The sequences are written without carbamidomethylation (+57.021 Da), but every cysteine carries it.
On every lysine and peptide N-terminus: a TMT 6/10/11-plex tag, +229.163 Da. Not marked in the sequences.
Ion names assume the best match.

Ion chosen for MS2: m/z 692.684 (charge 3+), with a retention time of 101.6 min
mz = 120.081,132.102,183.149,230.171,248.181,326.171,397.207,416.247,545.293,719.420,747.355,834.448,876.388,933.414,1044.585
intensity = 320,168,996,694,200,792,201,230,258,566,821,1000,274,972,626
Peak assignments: y7+ 719.420, y8+ 834.448, y10+ 1044.585, b1+ 416.247, b2+ 545.293, b4+ 747.355, b5+ 876.388, b6+ 933.414, internal-PID 326.171, internal-PIDA 397.207, F immonium 120.081, intact tag 230.171
Top hit: WESDEGVPIDAIVFGGR (good)
Mods: only the fixed ones; Chemical formula: C91[13C]4H143N22[15N]O29; Calculated monoisotopic mass: 2075.0527 Da; Bonds covered: 8 of 16; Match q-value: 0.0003; Precursor neutral mass: 2075.030 Da; Order not shown by the fragments: S3-D4, P8-I9, A11-R17

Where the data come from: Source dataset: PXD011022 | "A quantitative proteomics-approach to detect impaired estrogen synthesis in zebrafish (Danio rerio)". The sample was prepared from Danio rerio. Conditions of this sample: material: liver; time: 21 days exposure. Digested with trypsin. MS/MS acquired on Q Exactive.